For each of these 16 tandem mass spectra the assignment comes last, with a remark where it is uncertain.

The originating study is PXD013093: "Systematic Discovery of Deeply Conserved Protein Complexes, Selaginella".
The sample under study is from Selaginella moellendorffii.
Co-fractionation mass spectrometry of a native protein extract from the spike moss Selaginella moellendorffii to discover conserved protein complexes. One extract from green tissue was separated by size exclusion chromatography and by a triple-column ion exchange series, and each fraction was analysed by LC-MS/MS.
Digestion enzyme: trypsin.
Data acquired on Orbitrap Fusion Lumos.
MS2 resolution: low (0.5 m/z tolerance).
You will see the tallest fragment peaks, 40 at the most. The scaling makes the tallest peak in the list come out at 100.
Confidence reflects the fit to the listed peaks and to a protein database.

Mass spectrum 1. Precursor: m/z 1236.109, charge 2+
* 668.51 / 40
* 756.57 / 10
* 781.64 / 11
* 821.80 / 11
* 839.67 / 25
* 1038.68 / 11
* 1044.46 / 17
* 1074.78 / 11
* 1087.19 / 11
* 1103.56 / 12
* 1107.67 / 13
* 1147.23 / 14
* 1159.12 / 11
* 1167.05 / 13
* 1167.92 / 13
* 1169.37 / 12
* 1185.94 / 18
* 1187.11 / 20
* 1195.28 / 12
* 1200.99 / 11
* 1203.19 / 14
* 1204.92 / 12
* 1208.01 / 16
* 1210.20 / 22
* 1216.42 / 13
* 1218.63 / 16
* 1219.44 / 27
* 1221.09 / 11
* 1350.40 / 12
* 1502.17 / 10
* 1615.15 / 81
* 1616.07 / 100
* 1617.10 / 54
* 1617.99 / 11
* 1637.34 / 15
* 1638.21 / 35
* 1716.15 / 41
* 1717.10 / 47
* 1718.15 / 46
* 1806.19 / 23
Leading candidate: LEDIATLTPSSIDEM[Oxidation]IQEFFR, 0.60
Neutral mass: 2470.203 Da
Peak assignments:
756.57 b7
821.80 y6-H2O
839.67 y6 or b8-H2O
1615.15 y13
1716.15 y14
1717.10 y14 isotope

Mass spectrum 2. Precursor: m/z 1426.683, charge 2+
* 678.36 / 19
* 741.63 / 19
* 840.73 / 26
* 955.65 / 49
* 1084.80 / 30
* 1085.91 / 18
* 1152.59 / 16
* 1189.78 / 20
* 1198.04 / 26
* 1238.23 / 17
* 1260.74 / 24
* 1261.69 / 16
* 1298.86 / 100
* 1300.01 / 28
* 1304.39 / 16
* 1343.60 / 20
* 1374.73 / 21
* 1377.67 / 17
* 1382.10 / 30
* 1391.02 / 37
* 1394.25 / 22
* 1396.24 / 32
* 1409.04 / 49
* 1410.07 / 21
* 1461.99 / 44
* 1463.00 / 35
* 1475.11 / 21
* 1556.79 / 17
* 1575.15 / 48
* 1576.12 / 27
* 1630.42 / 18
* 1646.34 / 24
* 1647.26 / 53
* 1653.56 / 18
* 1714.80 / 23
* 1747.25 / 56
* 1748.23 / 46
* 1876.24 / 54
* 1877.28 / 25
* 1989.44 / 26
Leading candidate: [Acetyl]-GESFSGAGELETALYTLEDVLQHSTR, 0.99
Monoisotopic mass: 2851.3512 Da
Share of listed intensity explained: 64%
Neutral mass: 2851.351 Da
Residues whose order the peaks leave open: E2-A7, G8-E9, L21-R26
Peak assignments:
678.36 b7
741.63 y6
840.73 y7
955.65 y8
1084.80 y9
1085.91 y9 isotope
1189.78 b12-H2O
1198.04 y10
1260.74 b13-H2O
1261.69 b13-H2O isotope
1298.86 y11
1300.01 y11 isotope
1377.67 y25++
1461.99 y12
1463.00 y12 isotope
1575.15 y13
1576.12 y13 isotope
1646.34 y14
1747.25 y15
1748.23 y15 isotope
1876.24 y16
1877.28 y16 isotope
1989.44 y17

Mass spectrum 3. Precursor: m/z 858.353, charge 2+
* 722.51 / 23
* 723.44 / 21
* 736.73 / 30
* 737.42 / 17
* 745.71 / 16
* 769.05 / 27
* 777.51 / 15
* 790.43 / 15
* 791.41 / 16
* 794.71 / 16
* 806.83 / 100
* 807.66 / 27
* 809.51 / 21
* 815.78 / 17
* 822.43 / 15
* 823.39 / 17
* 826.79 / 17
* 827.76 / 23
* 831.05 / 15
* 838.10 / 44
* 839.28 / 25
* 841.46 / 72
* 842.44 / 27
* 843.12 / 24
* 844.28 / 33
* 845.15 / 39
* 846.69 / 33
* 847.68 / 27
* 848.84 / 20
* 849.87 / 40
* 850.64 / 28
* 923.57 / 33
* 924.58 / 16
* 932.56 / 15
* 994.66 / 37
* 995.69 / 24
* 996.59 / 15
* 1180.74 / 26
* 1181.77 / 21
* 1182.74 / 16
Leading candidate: LMYQWANSDDDDSR, 0.90
Monoisotopic mass: 1714.6893 Da
Share of listed intensity explained: 20%
Neutral mass: 1714.691 Da
Residues whose order the peaks leave open: L1-M2, Y3-Q4, W5-A6, S8-R14
Peak assignments:
722.51 y6 or b5
736.73 y12++
809.51 y7
923.57 y8
924.58 y8 isotope
994.66 y9 or b8
1180.74 y10
1181.77 y10 isotope

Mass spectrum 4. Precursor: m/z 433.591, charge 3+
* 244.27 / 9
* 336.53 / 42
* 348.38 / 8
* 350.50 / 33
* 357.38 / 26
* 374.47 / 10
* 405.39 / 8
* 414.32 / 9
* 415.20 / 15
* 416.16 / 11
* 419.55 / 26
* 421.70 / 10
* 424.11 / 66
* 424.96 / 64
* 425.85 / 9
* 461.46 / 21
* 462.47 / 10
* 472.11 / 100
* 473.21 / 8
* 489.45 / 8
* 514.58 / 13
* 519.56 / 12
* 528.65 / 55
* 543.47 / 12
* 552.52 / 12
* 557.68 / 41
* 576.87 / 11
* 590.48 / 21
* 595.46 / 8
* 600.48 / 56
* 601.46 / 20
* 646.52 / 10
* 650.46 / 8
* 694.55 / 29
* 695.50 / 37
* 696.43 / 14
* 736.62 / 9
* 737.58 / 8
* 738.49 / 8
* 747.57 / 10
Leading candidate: GKRPLFGADLPK, 0.99
Monoisotopic mass: 1297.7507 Da
Share of listed intensity explained: 48%
Neutral mass: 1297.751 Da
Residues whose order the peaks leave open: G1-K2, R3-L5
Peak assignments:
244.27 y2
350.50 b6++
357.38 y3
374.47 y7++
405.39 b8-H2O++
414.32 b8++
472.11 b9++
519.56 b10-H2O++
528.65 b10++
543.47 y5
552.52 b5
557.68 y10++
576.87 b11++
600.48 y6
601.46 y6 isotope
747.57 y7

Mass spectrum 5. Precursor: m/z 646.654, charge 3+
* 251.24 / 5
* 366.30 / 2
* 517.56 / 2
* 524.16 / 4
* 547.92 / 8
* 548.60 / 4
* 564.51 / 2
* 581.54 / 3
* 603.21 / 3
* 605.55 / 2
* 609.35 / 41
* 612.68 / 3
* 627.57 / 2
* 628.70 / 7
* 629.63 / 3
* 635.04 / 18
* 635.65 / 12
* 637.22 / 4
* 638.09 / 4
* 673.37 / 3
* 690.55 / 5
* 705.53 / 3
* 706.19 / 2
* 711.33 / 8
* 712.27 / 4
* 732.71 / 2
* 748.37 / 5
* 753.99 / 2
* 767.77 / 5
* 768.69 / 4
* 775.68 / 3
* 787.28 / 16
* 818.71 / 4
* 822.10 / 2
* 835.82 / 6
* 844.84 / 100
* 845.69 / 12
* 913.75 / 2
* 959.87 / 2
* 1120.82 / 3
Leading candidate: LHDYVTDFEKEELTAK, 0.99
Monoisotopic mass: 1936.9418 Da
Share of listed intensity explained: 62%
Neutral mass: 1936.940 Da
Residues whose order the peaks leave open: F8-E9, L13-K16
Peak assignments:
251.24 b2
366.30 b3
547.92 y9++
605.55 y10++
609.35 y15+++
628.70 b5
629.63 b5 isotope
690.55 y6
705.53 y12++
753.99 b12++
787.28 y13++
818.71 y7
844.84 y14++
1120.82 b9

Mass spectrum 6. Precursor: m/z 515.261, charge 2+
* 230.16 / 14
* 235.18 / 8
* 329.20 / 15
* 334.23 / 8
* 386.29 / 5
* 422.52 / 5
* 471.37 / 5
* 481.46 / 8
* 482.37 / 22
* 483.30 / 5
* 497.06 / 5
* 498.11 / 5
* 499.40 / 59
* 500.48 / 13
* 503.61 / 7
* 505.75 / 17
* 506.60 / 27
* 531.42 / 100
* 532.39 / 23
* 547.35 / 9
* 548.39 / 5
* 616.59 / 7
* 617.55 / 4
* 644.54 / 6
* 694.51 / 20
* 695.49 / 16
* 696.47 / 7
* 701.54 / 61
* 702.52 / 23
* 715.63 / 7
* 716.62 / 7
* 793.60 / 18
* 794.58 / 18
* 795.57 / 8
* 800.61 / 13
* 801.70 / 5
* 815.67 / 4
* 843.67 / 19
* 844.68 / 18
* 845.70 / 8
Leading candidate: DNVGLPGMAR, 0.90
Monoisotopic mass: 1028.5073 Da
Share of listed intensity explained: 63%
Neutral mass: 1028.507 Da
Residues whose order the peaks leave open: D1-N2, P6-R10
Peak assignments:
230.16 b2
329.20 b3
386.29 b4
471.37 a5
481.46 b5-H2O
482.37 b5-NH3
483.30 b5-NH3 isotope
499.40 b5
500.48 b5 isotope
506.60 precursor-H2O++
531.42 y5
532.39 y5 isotope
644.54 y6
701.54 y7
702.52 y7 isotope
800.61 y8
801.70 y8 isotope

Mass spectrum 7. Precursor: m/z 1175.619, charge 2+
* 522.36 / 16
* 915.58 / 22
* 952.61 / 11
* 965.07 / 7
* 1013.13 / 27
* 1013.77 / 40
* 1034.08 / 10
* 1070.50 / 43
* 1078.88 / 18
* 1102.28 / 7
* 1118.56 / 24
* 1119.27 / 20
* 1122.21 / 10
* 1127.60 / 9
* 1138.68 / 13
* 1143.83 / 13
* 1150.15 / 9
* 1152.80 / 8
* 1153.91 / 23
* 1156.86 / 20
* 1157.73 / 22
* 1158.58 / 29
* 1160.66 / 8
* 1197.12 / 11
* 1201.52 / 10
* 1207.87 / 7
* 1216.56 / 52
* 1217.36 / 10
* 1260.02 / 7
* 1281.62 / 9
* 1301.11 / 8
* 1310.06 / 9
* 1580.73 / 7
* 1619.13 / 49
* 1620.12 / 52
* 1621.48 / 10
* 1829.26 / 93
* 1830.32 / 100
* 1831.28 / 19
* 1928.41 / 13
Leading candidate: NPNPVPIPLVDIEYLIESDGR, 0.90
Monoisotopic mass: 2349.2216 Da
Share of listed intensity explained: 51%
Neutral mass: 2349.223 Da
Residues whose order the peaks leave open: N1-P2, P6-I7, P8-V10, I12-E13, Y14-R21
Peak assignments:
522.36 b5
952.61 y8
1013.13 y18++
1070.50 y19++
1138.68 b11-H2O
1156.86 b11
1310.06 y11
1619.13 y14
1620.12 y14 isotope
1829.26 y16
1830.32 y16 isotope
1928.41 y17

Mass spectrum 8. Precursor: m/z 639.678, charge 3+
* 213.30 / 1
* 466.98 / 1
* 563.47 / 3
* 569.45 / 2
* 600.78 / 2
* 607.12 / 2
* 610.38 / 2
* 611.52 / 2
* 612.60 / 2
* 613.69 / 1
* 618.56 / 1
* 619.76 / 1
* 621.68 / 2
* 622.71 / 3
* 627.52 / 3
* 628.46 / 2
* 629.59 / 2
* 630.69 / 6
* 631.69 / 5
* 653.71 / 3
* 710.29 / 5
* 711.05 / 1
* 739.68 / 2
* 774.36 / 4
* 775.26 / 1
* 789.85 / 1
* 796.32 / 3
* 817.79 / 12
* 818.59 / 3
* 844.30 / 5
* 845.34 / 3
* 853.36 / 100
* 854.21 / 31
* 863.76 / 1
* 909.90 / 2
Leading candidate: VIASQLSVEEDKVSPTSK, 0.90
Monoisotopic mass: 1916.0102 Da
Share of listed intensity explained: 52%
Neutral mass: 1916.012 Da
Residues whose order the peaks leave open: V1-I2, S4-L6, S7-K18
Peak assignments:
653.71 y12++
817.79 y15++
853.36 y16++

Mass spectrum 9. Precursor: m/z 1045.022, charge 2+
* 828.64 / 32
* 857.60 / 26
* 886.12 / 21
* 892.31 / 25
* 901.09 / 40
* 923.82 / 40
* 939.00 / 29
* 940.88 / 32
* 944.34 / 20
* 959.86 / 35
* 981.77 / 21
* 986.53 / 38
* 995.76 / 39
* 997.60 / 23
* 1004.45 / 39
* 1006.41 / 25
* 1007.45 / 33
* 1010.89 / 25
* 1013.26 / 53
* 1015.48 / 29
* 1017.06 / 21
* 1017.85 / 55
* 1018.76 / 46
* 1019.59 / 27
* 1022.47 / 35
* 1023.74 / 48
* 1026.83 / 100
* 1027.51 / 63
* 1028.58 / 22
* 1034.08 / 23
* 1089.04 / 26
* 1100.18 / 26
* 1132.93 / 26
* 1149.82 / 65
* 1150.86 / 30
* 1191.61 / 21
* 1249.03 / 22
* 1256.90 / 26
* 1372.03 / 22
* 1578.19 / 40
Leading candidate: VNANIGNSAVTSSIEEEVQK, 0.60
Neutral mass: 2088.029 Da
Peak assignments:
857.60 y7-NH3
940.88 b10
995.76 y19++
1132.93 y10-NH3
1149.82 y10
1150.86 y10 isotope
1249.03 y11
1578.19 y15

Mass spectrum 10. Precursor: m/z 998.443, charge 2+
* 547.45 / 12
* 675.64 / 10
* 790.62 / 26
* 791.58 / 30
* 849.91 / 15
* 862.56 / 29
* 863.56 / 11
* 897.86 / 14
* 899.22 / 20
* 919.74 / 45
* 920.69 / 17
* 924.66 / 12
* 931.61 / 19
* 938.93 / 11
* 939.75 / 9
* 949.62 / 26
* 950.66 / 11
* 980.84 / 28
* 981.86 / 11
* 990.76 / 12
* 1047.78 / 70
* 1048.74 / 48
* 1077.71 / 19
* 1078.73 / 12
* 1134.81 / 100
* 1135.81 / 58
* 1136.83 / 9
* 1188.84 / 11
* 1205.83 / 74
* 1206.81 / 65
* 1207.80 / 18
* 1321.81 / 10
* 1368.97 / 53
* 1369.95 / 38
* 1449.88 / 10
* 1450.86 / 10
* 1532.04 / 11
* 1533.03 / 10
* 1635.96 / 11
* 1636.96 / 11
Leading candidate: MAFDYYASGAEDQWTLK, 0.99
Monoisotopic mass: 1994.8720 Da
Share of listed intensity explained: 81%
Neutral mass: 1994.871 Da
Residues whose order the peaks leave open: M1-A2, F3-D4, T15-K17
Peak assignments:
547.45 y4
675.64 y5
790.62 y6
791.58 b6
862.56 b7
863.56 b7 isotope
897.86 y15++
919.74 y7
920.69 y7 isotope
931.61 b8-H2O
949.62 b8
950.66 b8 isotope
990.76 y8
1047.78 y9
1048.74 y9 isotope
1077.71 b10
1078.73 b10 isotope
1134.81 y10
1135.81 y10 isotope
1188.84 y11-NH3
1205.83 y11
1321.81 b12
1368.97 y12
1369.95 y12 isotope
1449.88 b13
1450.86 b13 isotope
1532.04 y13
1533.03 y13 isotope
1635.96 b14
1636.96 b14 isotope

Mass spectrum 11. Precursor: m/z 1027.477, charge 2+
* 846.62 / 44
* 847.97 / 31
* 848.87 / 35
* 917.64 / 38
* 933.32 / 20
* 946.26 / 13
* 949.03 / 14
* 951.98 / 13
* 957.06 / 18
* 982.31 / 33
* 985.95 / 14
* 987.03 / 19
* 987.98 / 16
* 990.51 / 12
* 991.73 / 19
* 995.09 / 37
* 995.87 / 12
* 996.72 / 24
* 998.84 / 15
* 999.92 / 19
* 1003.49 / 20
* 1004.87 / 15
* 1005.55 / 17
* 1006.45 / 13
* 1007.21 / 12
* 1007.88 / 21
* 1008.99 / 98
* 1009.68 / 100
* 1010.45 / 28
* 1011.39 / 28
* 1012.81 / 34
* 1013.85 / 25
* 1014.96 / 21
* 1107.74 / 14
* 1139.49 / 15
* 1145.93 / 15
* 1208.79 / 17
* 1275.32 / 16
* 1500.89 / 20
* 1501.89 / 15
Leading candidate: QQFLDYNDIAPDETTAGR, 0.60
Neutral mass: 2052.939 Da
Peak assignments:
846.62 y8
917.64 y9
996.72 a8
1145.93 y11
1208.79 b10

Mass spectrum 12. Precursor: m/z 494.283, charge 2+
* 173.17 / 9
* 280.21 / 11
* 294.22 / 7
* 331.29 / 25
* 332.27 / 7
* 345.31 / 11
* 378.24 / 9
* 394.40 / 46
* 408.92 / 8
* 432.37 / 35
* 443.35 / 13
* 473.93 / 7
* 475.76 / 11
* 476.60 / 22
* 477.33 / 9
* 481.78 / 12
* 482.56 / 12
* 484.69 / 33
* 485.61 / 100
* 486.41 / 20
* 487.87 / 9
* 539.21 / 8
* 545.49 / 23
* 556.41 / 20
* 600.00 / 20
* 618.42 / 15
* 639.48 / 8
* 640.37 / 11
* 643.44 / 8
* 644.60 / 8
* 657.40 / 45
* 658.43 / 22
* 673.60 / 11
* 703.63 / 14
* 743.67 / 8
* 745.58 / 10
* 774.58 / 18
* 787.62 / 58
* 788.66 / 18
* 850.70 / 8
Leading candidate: SINQISGLR, 0.99
Monoisotopic mass: 986.5509 Da
Share of listed intensity explained: 47%
Neutral mass: 986.551 Da
Residues whose order the peaks leave open: S1-I2, G7-R9
Peak assignments:
173.17 a2
345.31 y3
394.40 y7++
432.37 y4
443.35 b4
485.61 precursor-H2O++
545.49 y5
556.41 b5
643.44 b6
673.60 y6
787.62 y7
788.66 y7 isotope

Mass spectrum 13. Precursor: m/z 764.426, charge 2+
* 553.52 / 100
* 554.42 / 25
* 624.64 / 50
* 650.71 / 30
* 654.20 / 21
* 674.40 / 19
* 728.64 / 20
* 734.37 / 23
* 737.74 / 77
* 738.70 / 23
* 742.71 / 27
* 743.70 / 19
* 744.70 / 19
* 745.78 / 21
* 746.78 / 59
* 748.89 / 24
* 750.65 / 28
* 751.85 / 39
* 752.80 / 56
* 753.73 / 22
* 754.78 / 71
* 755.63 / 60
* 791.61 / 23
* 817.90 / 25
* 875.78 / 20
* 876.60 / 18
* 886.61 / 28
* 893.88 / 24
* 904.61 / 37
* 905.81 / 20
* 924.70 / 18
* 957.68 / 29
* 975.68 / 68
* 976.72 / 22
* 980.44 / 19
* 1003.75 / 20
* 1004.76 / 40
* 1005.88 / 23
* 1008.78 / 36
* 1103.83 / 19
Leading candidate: EQYVDGVIAPPLVK, 0.90
Monoisotopic mass: 1526.8344 Da
Share of listed intensity explained: 42%
Neutral mass: 1526.837 Da
Residues whose order the peaks leave open: E1-V4, G6-V7, P10-K14
Peak assignments:
553.52 y5
554.42 y5 isotope
624.64 y6
674.40 b6-H2O
737.74 y7
738.70 y7 isotope
791.61 b7
886.61 b8-H2O
893.88 y9
904.61 b8
957.68 b9-H2O
975.68 b9
976.72 b9 isotope
1008.78 y10

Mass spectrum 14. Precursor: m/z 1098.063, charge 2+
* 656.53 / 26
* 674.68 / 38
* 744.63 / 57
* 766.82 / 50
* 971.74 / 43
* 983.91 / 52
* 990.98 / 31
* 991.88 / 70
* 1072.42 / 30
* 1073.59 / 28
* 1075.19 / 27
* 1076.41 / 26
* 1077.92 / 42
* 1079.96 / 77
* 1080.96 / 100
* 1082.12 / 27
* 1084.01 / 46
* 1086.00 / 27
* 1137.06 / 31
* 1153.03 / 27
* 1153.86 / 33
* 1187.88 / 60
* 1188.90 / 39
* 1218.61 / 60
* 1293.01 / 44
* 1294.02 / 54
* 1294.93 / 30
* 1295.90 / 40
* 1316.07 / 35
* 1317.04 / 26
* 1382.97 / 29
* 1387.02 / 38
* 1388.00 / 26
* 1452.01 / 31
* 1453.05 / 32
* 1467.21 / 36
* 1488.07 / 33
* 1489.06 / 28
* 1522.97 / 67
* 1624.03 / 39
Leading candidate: FALVNYTAQSENINLDVQR, 0.90
Monoisotopic mass: 2194.1018 Da
Share of listed intensity explained: 27%
Neutral mass: 2194.111 Da
Residues whose order the peaks leave open: F1-Y6, S10-E11, N12-I13, N14-R19
Peak assignments:
744.63 y6
971.74 y8
1187.88 y10
1188.90 y10 isotope
1316.07 y11
1317.04 y11 isotope
1387.02 y12
1388.00 y12 isotope
1452.01 b13
1453.05 b13 isotope
1488.07 y13
1489.06 y13 isotope

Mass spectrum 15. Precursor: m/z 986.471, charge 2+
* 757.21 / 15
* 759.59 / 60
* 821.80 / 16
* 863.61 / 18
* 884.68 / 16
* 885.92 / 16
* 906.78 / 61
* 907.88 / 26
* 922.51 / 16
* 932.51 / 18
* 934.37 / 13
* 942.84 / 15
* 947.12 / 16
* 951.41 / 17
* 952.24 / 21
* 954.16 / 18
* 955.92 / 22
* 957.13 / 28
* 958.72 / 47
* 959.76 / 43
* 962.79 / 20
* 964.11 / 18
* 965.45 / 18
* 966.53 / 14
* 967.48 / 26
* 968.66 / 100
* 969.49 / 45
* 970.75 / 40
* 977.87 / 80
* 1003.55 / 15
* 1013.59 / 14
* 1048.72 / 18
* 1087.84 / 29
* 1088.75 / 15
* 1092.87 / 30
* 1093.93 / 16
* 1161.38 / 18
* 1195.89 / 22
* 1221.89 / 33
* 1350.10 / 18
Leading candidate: QSDEYKESVFPSEVTAR, 0.99
Monoisotopic mass: 1970.9222 Da
Share of listed intensity explained: 40%
Neutral mass: 1970.927 Da
Residues whose order the peaks leave open: Q1-D3, P11-R17
Peak assignments:
757.21 y13++
759.59 y7
821.80 y14++
863.61 b7-NH3
906.78 y8
907.88 y8 isotope
967.48 b8
977.87 precursor-H2O++
1048.72 b9-H2O
1092.87 y10
1093.93 y10 isotope
1195.89 b10-H2O
1221.89 y11
1350.10 y12

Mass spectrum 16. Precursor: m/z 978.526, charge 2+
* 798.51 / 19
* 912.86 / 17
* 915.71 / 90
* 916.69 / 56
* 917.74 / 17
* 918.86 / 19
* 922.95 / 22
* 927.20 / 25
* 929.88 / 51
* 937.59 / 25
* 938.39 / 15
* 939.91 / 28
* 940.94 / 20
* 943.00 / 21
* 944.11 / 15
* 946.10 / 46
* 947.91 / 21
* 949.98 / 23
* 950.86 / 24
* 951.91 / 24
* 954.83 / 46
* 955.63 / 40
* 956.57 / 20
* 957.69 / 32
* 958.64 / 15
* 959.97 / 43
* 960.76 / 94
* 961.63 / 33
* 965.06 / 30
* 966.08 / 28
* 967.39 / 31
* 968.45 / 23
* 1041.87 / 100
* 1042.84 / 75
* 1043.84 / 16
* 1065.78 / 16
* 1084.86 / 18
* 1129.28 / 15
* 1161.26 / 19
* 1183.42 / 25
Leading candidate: RVTVITQGADPTVVAEDGK, 0.60
Neutral mass: 1955.037 Da
Peak assignments:
798.51 b7
915.71 y9
916.69 y9 isotope